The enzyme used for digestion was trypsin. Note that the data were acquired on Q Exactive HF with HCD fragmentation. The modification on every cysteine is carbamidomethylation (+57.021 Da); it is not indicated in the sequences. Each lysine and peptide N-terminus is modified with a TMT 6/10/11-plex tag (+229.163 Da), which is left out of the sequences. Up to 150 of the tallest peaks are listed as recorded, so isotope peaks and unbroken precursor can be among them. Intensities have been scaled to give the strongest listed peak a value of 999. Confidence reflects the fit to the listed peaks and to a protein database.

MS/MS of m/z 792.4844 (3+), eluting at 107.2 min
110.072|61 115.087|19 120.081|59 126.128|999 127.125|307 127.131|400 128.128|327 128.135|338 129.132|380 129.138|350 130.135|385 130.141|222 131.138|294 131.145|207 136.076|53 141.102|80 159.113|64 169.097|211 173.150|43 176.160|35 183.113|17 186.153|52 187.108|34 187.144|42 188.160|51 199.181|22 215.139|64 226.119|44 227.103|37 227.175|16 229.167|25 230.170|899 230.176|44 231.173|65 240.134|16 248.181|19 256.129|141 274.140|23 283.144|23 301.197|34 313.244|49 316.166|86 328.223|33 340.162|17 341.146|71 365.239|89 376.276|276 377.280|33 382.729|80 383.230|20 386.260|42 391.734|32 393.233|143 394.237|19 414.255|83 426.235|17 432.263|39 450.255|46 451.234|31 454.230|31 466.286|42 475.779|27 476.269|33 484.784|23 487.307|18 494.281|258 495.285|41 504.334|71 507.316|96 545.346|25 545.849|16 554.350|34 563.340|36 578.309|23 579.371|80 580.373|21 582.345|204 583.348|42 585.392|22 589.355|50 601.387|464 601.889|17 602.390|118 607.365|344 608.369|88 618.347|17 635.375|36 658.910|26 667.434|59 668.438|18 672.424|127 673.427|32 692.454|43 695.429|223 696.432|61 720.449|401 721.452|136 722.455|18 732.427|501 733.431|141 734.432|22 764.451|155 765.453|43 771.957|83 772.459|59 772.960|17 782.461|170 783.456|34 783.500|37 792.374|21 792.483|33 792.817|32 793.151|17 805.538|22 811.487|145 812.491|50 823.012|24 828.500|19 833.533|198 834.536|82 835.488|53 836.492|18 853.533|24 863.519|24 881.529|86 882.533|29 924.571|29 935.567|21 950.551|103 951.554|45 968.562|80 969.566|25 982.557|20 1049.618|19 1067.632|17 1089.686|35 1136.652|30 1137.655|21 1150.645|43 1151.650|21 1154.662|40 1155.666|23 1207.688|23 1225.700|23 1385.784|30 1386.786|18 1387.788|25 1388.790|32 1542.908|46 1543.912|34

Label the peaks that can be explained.
376.276 [y1], 507.316 [y2], 635.375 [y3], 732.427 [y4], 1089.686 [y5], 545.346 [y5^2], 658.910 [y7^2], 1542.908 [y9], 771.957 [y9^2], 828.500 [y10^2], 393.233 [b1], 494.281 [b2], 607.365 [b3], 720.449 [b4], 833.533 [b5], 618.347 [y3-NH3], 476.269 [b2-H2O], 589.355 [b3-H2O], 365.239 [a1], 466.286 [a2], 579.371 [a3], 692.454 [a4], 805.538 [a5], 792.483 [parent^3], 328.223 [int TII], 341.146 [int PEN], 454.230 [int IPEN], 585.392 [int NLK], 811.487 [int PENLK], 136.076 [immonium Y], 230.170 [tag ion], 126.128 [reporter ion], 127.125 [reporter ion], 127.131 [reporter ion], 128.128 [reporter ion], 128.135 [reporter ion], 129.132 [reporter ion], 129.138 [reporter ion], 130.135 [reporter ion], 130.141 [reporter ion], 131.138 [reporter ion], 131.145 [reporter ion], 231.173 [tag ion isotope], 377.280 [y1 isotope], 394.237 [b1 isotope], 495.285 [b2 isotope], 545.849 [y5^2 isotope], 580.373 [a3 isotope], 608.369 [b3 isotope], 721.452 [b4 isotope], 722.455 [b4 2nd isotope], 733.431 [y4 isotope], 734.432 [y4 2nd isotope], 772.459 [y9^2 isotope], 772.960 [y9^2 2nd isotope], 792.817 [parent^3 isotope], 793.151 [parent^3 2nd isotope], 812.491 [int PENLK isotope], 834.536 [b5 isotope], 1543.912 [y9 isotope]

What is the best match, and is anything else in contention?
YTIIIPENLKPQMK [0.99]

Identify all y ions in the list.
y1, y2, y3, y4, y5, y7, y9 and y10.